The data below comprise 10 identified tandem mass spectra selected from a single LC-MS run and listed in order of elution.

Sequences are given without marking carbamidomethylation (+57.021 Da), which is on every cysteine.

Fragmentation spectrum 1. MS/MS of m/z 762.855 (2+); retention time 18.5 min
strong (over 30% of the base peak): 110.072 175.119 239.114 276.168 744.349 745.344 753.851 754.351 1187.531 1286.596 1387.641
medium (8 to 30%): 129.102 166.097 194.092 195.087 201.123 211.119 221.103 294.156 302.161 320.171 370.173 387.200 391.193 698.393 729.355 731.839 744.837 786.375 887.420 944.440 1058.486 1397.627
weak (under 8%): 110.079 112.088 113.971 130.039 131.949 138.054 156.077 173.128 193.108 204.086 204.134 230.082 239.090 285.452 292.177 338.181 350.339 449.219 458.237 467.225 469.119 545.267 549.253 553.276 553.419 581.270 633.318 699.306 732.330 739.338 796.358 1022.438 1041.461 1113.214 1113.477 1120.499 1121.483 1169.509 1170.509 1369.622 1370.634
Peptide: HTVENGTGPSSAPDR [0.99]
Fragment assignments:
imm. H	110.072
imm. R-NH3	112.088
internal TV-CO	173.128
y1	175.119
internal TV	201.123
a2	211.119
b2-H2O	221.103
b2	239.114
b3-H2O	320.171
b3	338.181
b7^2	370.173
y3	387.200
b4-H2O	449.219
y4	458.237
b4	467.225
y5	545.267
a5	553.276
b5	581.270
y7	729.355
b7	739.338
parent-H2O^2	753.851
parent-NH3^2	754.351
y8	786.375
b8	796.358
y9	887.420
y10	944.440
y11-NH3	1041.461
y11	1058.486
b12-H2O	1120.499
b12-NH3	1121.483
y12-H2O	1169.509
y12-NH3	1170.509
y12	1187.531
y13	1286.596
y14-H2O	1369.622
y14-H2O 13C	1370.634
y14	1387.641

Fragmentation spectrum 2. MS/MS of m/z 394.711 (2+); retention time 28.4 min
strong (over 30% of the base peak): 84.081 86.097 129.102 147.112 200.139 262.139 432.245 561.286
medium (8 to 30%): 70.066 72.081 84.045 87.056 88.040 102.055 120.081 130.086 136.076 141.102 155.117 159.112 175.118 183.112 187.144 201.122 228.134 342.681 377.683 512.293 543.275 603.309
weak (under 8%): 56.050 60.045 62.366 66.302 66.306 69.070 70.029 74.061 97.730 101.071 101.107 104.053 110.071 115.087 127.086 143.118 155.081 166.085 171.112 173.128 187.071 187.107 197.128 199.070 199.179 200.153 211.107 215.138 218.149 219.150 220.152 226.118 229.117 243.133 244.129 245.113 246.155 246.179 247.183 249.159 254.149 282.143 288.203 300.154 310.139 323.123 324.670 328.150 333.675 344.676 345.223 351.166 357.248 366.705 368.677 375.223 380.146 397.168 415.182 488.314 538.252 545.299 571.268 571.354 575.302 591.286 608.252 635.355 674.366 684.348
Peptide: NIEGIDK [0.99]
Fragment assignments:
imm. E-H2O	84.045
imm. K-NH3	84.081
imm. L/I	86.097
a1	87.056
imm. D	88.040
imm. K	101.107
imm. E	102.055
y1-H2O	129.102
y1-NH3	130.086
internal GI-CO	143.118
y1	147.112
internal GI	171.112
internal EG	187.071
a2	200.139
internal ID-CO	201.122
b2-NH3	211.107
internal IE-CO	215.138
b2	228.134
internal ID	229.117
internal IE	243.133
y2-H2O	244.129
y2-NH3	245.113
y2	262.139
internal IEG-H2O	282.143
internal IEG	300.154
y3	375.223
b4-NH3	397.168
internal EGID	415.182
y4	432.245
y5-H2O	543.275
y5	561.286
y6	674.366

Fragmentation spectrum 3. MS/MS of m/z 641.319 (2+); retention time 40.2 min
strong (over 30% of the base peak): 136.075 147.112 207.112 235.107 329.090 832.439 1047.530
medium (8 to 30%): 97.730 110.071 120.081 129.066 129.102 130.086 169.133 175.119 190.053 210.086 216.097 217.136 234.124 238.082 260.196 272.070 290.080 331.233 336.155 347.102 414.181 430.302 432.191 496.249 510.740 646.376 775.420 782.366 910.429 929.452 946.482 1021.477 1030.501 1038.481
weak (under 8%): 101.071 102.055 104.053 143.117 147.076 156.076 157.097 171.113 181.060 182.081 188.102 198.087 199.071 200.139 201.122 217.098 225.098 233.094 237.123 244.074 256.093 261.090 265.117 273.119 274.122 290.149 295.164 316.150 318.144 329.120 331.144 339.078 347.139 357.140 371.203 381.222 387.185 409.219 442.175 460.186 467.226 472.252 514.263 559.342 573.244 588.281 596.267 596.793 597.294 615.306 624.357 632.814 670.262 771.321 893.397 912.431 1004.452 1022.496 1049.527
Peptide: AYTNGESEVAIK [0.99]
Fragment assignments:
imm. E	102.055
y1-H2O	129.102
y1-NH3	130.086
imm. Y	136.075
internal VA-CO	143.117
y1	147.112
internal VA	171.113
internal TN-CO	188.102
internal TN-H2O	198.087
a2	207.112
internal TN	216.097
b2-H2O	217.098
b2	235.107
internal YT-CO	237.123
y2	260.196
internal YT	265.117
internal TNG	273.119
internal SEV	316.150
b3-H2O	318.144
y3	331.233
b3	336.155
internal SEVA	387.185
y4	430.302
b4-H2O	432.191
y5	559.342
y11-H2O^2	596.793
y11-H2O^2 13C	597.294
y6	646.376
y7	775.420
y8	832.439
y9-NH3	929.452
y9	946.482
y10-NH3	1030.501
y10	1047.530

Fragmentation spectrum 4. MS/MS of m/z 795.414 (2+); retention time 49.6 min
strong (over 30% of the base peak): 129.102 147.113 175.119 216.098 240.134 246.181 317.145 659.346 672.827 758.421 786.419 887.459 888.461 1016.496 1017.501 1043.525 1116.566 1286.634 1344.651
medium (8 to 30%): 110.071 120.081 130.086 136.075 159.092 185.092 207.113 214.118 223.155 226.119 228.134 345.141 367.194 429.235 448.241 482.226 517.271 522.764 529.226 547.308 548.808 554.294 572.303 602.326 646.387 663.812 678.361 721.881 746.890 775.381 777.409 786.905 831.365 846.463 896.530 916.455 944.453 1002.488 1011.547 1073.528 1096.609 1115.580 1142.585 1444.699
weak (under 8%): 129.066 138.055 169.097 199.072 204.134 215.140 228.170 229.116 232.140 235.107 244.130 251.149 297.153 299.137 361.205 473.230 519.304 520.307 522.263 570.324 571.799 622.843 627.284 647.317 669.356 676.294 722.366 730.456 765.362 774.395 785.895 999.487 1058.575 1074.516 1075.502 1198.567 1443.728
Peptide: FSTDKDHLVVSDVK [0.99]
Fragment assignments:
imm. H	110.071
imm. F	120.081
y1-H2O	129.102
y1-NH3	130.086
y1	147.113
a2	207.113
y2-H2O	228.170
b2	235.107
y2	246.181
y3	361.205
y4	448.241
b9^2	522.263
b9^2 13C	522.764
y5	547.308
y10^2	570.324
b10^2	571.799
y6	646.387
b12-H2O^2	663.812
y12-H2O^2	669.356
b12^2	672.827
b6-H2O	676.294
y12^2	678.361
y13^2	721.881
b13^2	722.366
parent-H2O^2	786.419
parent-NH3^2	786.905
b7	831.365
y8	896.530
a8	916.455
b8	944.453
y9	1011.547
b9	1043.525
b10	1142.585
b12	1344.651
b13	1443.728

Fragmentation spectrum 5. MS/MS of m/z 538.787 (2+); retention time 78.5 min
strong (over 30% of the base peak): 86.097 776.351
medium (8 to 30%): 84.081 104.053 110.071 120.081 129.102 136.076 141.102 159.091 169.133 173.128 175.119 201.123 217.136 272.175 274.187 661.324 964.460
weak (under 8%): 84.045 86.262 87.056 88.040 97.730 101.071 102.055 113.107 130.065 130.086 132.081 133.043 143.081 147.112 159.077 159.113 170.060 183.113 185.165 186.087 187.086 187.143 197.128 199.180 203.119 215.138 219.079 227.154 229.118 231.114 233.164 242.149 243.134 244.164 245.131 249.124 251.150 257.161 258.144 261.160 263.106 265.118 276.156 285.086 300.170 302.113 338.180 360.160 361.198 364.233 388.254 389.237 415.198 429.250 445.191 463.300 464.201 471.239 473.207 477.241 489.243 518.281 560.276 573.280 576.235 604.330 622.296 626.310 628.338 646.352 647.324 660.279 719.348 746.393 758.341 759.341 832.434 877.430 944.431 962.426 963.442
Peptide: LMDITDIQK [0.98]
Fragment assignments:
imm. Q-NH3	84.045
imm. K-NH3	84.081
imm. L/I	86.097
imm. D	88.040
imm. Q	101.071
imm. M	104.053
y1-H2O	129.102
y1-NH3	130.086
y1	147.112
a2	217.136
b2	245.131
y2-H2O	257.161
y2-NH3	258.144
b3	360.160
y3	388.254
internal DITD	445.191
y5	604.330
y7	832.434

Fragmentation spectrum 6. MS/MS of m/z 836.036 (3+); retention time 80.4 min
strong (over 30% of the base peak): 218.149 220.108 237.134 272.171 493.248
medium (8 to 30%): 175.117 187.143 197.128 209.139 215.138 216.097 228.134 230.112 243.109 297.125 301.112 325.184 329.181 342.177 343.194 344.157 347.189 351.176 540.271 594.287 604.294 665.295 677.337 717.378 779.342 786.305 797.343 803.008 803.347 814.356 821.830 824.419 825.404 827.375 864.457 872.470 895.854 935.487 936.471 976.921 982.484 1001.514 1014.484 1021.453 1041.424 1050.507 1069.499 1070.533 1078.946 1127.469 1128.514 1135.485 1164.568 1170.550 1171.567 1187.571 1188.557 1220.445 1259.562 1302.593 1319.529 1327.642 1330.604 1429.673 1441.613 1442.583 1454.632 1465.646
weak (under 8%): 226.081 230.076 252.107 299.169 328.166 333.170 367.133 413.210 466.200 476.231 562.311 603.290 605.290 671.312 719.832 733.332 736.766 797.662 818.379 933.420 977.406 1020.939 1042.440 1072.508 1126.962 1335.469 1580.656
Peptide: VHNDAQNFDYDHDAFLGAEEAK [0.99]
Fragment assignments:
a2	209.139
y2	218.149
y4-NH3^2	230.112
b2	237.134
internal NDA	301.112
y3-H2O	329.181
b3-H2O	333.170
y3	347.189
b3	351.176
internal HND	367.133
b4	466.200
y4	476.231
y11^2	594.287
y6	604.294
b6	665.295
y7	717.378
y13^2	733.332
b7	779.342
b13^2	786.305
y21^3	803.008
y21^3 13C	803.347
b14^2	821.830
y8	864.457
y9	935.487
y17-NH3^2	976.921
y18^2	1020.939
b9	1041.424
y10	1050.507
y20-NH3^2	1126.962
y20-NH3^2 13C	1127.469
y20^2	1135.485
y11-NH3	1170.550
y11	1187.571
y12	1302.593
b11	1319.529
y13	1465.646
y14	1580.656

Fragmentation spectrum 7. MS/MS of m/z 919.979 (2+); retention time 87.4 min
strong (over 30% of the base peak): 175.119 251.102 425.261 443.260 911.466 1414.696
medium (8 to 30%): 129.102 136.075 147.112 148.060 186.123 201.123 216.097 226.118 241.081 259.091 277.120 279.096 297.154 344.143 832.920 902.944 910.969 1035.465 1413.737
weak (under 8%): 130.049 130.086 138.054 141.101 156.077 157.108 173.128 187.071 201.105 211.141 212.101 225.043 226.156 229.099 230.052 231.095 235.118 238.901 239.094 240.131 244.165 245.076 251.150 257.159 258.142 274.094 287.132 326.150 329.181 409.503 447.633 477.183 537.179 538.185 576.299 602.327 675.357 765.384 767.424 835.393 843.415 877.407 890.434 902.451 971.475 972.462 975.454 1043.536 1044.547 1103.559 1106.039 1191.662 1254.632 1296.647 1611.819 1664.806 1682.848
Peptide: RAPAFLSAEEVQDHLR [0.90]
Fragment assignments:
y1-H2O	157.108
y1	175.119
y3	425.261
y6	767.424
b15^2	832.920
parent-H2O^2	910.969
parent-NH3^2	911.466
y11	1296.647
b13	1414.696
y14	1611.819
y15	1682.848

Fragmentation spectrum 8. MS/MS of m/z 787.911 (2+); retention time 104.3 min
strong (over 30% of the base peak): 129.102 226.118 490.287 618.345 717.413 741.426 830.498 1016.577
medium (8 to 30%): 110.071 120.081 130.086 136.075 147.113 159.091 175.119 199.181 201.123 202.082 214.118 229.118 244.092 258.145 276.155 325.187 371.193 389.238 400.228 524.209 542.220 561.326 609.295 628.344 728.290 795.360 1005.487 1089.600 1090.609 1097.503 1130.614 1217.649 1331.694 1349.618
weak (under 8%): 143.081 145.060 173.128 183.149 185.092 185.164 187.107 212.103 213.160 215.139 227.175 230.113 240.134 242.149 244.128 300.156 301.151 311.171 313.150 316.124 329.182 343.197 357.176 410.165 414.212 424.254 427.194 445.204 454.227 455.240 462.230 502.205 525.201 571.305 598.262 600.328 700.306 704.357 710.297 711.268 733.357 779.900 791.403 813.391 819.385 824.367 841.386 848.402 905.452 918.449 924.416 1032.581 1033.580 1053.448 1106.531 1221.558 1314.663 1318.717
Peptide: GSVNSNWIVGATLEK [0.99]
Fragment assignments:
y1-H2O	129.102
y1-NH3	130.086
b2	145.060
y1	147.113
imm. W	159.091
internal IV-CO	185.164
internal SV	187.107
internal NS	202.082
internal GAT-H2O	212.103
internal IV	213.160
internal VN	214.118
internal TL	215.139
b3-H2O	226.118
internal GAT	230.113
b3	244.128
y2-H2O	258.145
y2	276.155
internal SVN	301.151
internal NSN	316.124
internal VGAT	329.182
internal GATL	343.197
y3	389.238
internal NWI	414.212
b5-H2O	427.194
b5	445.204
y4	490.287
internal NSNW	502.205
b6-NH3	542.220
y5	561.326
y6-H2O	600.328
y6	618.345
y7	717.413
y8	830.498
b8-NH3	841.386
y9	1016.577
y10	1130.614
y11	1217.649
y12-NH3	1314.663
y12	1331.694

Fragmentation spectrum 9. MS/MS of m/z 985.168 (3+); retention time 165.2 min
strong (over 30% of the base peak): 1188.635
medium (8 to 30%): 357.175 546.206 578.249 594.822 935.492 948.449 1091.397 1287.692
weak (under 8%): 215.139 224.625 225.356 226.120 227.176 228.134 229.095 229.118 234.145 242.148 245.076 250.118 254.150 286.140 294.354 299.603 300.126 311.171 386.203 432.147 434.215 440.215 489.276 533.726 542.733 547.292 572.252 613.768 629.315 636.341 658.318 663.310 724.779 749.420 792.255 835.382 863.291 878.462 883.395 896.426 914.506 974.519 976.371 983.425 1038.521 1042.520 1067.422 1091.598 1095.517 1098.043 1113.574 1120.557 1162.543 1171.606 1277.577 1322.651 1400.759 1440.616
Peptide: ENEDGPQNTVAAVDLLVPGVGELFGGSLR [0.90]
Fragment assignments:
internal LL	227.176
internal DL	229.118
internal VAA	242.148
internal ED	245.076
internal VPG	254.150
internal AVD	286.140
internal PGVG	311.171
internal AAVD	357.175
internal NTVA	386.203
internal PGVGE	440.215
y5	489.276
y12^2	594.822
y6	636.341
y7	749.420
y8	878.462
y9	935.492
b10-NH3	1067.422
y11	1091.598
y12-NH3	1171.606
y12	1188.635
y13	1287.692
b14	1440.616

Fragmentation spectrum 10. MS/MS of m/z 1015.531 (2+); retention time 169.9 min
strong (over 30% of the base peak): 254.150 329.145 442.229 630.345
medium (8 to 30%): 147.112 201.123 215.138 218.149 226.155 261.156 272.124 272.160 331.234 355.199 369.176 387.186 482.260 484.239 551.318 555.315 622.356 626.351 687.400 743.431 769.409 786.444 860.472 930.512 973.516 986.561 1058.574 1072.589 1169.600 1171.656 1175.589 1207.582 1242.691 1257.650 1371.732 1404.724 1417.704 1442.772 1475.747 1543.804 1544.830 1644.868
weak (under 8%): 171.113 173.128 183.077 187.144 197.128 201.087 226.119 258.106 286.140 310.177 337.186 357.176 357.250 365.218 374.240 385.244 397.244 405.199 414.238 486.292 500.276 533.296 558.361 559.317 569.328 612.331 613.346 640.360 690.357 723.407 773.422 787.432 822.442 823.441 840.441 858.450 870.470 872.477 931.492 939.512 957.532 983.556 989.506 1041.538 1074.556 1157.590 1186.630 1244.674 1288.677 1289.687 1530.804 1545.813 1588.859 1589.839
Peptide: [+42.0106]-SAAGILAFAQQGWEQVLAK [0.90]
Fragment assignments:
y1	147.112
b2-H2O	183.077
b2	201.087
y2-NH3	201.123
y2	218.149
b3	272.124
b4	329.145
y3	331.234
internal EQV	357.176
b5	442.229
b6	555.315
y5	558.361
b7	626.351
y6	687.400
b8	773.422
y8	930.512
y9-NH3	1041.538
y9	1058.574
b12	1157.590
y10-NH3	1169.600
y10	1186.630
y11	1257.650
y12	1404.724
y13	1475.747
y14	1588.859

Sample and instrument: Species of origin: Mus musculus. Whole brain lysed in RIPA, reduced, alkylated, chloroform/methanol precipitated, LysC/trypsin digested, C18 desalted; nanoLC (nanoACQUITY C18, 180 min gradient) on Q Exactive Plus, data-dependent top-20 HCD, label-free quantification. Experimental condition: material: whole brain; genotype: microglia-specific Grb2 knockout (Cx3cr1-Cre Grb2 fl/fl); health: hydrocephalus. For digestion, trypsin was used. MS/MS on Q Exactive Plus, fragmentation by HCD.